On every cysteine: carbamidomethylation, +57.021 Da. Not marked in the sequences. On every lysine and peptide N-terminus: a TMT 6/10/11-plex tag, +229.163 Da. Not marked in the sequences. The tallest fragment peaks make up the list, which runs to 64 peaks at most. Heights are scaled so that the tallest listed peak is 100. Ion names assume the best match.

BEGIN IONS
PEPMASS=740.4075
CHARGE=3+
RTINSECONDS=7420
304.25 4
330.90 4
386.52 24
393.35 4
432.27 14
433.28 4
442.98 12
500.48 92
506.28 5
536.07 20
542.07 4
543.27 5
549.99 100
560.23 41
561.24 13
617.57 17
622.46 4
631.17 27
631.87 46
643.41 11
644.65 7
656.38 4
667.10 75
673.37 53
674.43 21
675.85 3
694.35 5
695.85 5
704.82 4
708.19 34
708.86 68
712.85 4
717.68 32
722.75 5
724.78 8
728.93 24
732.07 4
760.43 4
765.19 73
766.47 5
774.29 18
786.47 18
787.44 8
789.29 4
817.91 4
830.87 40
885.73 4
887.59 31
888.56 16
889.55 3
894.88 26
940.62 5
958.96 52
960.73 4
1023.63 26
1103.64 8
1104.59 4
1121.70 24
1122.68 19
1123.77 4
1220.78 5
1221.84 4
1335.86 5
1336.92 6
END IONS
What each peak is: 304.25 y2 +ER | 432.27 y3 +Q | 560.23 y4 +Q | 673.37 y5 +L | 786.47 y6 +L | 887.59 y7 +T | 1121.70 y9 +YA | 1220.78 y10 +V | 1335.86 y11 +D | 724.78 y12²⁺ +L | 789.29 y13²⁺ +Q | 393.35 b1 +Y | 506.28 b2 +I | 643.41 b3 +H | 386.52 b4²⁺ +Q | 442.98 b5²⁺ +L | 500.48 b6²⁺ +D | 549.99 b7²⁺ +V | 631.17 b8²⁺ +Y | 667.10 b9²⁺ +A | 717.68 b10²⁺ +T | 774.29 b11²⁺ +L | 830.87 b12²⁺ +L | 894.88 b13²⁺ +Q | 958.96 b14²⁺ +Q | 543.27 y4-NH3 | 656.38 y5-NH3 | 940.62 y8-H2O | 1103.64 y9-H2O | 622.46 b8-H2O²⁺ | 765.19 b11-H2O²⁺ | 885.73 b13-H2O²⁺ | 433.28 y3 M+1 | 561.24 y4 M+1 | 674.43 y5 M+1 | 787.44 y6 M+1 | 888.56 y7 M+1 | 1104.59 y9-H2O M+1 | 1122.68 y9 M+1 | 1221.84 y10 M+1
Candidate: YIHQLDVYATLLQQER (high)
Elemental formula: C98[13C]4H160N25[15N]O29 | Theoretical neutral mass: 2218.1949 Da | Precursor error: +2.6 ppm | Intensity explained: 75% | Bond coverage: 14 of 15 | Protein's organism: Paratrimastix pyriformis | Neutral mass: 2218.201 Da | Residues the ladder does not order: E15-R16

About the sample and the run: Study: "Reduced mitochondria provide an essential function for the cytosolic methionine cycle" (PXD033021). The biological source of the sample is Paratrimastix pyriformis. The sample: material: cells; tmt channels: differential centrifugation subcellular fractions (LOPIT). Proteolysis: trypsin. Instrument: Orbitrap Fusion; fragmentation: CID. Fragment masses are of low resolution, good to about 0.5 m/z.